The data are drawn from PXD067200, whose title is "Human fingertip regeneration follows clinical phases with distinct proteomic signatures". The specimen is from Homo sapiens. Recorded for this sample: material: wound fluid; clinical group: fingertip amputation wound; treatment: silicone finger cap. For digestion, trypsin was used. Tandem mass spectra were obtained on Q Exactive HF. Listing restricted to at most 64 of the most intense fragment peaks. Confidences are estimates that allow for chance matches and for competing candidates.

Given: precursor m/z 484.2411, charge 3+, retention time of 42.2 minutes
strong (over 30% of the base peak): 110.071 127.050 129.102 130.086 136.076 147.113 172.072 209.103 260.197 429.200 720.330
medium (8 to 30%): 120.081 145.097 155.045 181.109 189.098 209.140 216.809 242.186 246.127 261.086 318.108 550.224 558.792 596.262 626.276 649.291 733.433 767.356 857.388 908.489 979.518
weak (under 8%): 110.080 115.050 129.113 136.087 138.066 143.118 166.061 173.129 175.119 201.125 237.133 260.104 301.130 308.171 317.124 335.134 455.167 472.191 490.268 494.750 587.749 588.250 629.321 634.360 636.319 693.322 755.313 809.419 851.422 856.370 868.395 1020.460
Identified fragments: nothing assigned
Top hit: none found
Neutral mass: 1449.701 Da